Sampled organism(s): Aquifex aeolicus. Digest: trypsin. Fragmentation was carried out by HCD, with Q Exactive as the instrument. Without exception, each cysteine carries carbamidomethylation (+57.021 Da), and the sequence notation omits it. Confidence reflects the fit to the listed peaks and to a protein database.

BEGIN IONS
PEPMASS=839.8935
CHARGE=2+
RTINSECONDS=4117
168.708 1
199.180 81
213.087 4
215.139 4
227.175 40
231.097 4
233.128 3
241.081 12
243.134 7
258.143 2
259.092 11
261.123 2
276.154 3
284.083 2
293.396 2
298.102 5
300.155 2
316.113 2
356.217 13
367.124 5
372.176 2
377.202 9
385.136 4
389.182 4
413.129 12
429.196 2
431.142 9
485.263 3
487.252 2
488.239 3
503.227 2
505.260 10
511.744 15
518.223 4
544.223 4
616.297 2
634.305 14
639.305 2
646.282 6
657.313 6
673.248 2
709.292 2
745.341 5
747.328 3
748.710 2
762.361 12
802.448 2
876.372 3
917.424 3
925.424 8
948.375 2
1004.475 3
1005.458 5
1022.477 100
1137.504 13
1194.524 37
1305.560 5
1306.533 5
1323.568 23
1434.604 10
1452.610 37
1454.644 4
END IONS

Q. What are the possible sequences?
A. LIEEGDPYQEQTEK (0.99)

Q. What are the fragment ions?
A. a2 at 199.180, DP internal at 213.087, IE-CO internal at 215.139, b2 at 227.175, TE internal at 231.097, PY-CO internal at 233.128, EE-H2O internal at 241.081, IE internal at 243.134, y2-H2O at 258.143, EE internal at 259.092, PY internal at 261.123, y2 at 276.154, EEG-H2O internal at 298.102, EEG internal at 316.113, b3 at 356.217, IEE internal at 372.176, y3 at 377.202, PYQ internal at 389.182, IEEG internal at 429.196, EEGD internal at 431.142, b4 at 485.263, y4-H2O at 487.252, y4-NH3 at 488.239, y8-NH3^2+ at 503.227, y4 at 505.260, y8^2+ at 511.744, PYQE internal at 518.223, y5-H2O at 616.297, y5 at 634.305, PYQEQ internal at 646.282, b6 at 657.313, y6-NH3 at 745.341, PYQEQT internal at 747.328, y6 at 762.361, b8 at 917.424, y7 at 925.424, y8-H2O at 1004.475, y8-NH3 at 1005.458, y8 at 1022.477, y9 at 1137.504, y10 at 1194.524, y11-H2O at 1305.560, y11-NH3 at 1306.533, y11 at 1323.568, y12-H2O at 1434.604, y12 at 1452.610

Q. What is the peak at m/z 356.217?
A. m/z 356.217 = b3; the first 3 residues (LIE), charge 1+.

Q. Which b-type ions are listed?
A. b2, b3, b4, b6 and b8.

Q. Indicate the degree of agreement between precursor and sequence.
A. The mass error is -0.5 ppm, as the calculated m/z is 839.8940.

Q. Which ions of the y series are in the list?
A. y2, y3, y4, y5, y6, y7, y8, y9, y10, y11 and y12.